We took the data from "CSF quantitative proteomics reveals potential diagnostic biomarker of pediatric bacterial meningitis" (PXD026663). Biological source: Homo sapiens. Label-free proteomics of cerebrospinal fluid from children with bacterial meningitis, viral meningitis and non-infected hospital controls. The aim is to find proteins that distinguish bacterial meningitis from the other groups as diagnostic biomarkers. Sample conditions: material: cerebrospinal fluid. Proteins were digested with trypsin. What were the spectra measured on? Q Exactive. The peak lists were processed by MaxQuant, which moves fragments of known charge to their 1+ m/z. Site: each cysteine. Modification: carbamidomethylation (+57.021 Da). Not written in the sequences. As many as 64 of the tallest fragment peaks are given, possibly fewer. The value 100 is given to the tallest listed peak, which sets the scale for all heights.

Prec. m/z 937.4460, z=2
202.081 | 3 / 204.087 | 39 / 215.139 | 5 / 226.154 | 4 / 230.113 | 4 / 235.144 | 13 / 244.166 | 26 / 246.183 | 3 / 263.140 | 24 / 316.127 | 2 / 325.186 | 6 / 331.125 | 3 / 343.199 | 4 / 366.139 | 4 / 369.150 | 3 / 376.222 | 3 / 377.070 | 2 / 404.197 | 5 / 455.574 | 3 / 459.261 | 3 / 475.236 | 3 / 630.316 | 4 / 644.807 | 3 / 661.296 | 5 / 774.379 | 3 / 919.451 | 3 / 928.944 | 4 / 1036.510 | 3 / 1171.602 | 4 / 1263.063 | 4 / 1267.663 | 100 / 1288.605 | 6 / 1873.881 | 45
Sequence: QSWAIDHVYIGEACPK (prob. 0.90)
Chemical formula: C84H124N22O25S; From protein: Reelin (RELN, P78509); Protein positions: 3218-3233; Organism: Homo sapiens
Peak assignments:
y2 +PK	244.166
y3 +C	404.197
y4 +A	475.236
y6 +GE	661.296
y7 +I	774.379
y9 +VY	1036.510
y11 +DH	1288.605
y11^2+	644.807
y2-H2O	226.154
b8-H2O	919.451
prec-NH3^2+	928.944